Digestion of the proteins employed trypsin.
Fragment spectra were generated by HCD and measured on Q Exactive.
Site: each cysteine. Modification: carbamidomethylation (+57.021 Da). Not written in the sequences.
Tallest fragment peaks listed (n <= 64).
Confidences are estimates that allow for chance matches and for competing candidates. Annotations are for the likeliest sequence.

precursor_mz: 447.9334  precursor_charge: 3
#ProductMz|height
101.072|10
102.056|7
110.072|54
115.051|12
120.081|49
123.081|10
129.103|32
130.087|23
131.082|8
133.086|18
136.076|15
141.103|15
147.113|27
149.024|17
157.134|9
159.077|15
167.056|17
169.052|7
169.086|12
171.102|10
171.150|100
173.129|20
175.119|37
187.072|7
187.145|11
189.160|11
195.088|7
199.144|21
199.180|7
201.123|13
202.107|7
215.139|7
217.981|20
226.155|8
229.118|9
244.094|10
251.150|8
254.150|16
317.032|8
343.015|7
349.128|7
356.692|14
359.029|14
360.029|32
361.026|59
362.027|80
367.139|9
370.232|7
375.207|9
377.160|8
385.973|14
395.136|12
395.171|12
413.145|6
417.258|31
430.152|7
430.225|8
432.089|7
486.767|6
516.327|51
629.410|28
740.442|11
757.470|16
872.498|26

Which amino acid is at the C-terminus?
R = arginine.

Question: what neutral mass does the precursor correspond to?
Mass (neutral) 1340.778 Da, computed as (m/z − 1.00728) × 3.

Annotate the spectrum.
imm(Q) 101.07
a2 171.15
y1 175.12
b2 199.14
y2 417.26
y3 516.33
y4 629.41
y5-NH3 740.44
y5 757.47
y6 872.50

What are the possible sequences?
VVGTIDQLVK[GG]R - 0.99

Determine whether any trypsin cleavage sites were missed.
None were missed.

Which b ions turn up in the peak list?
b2.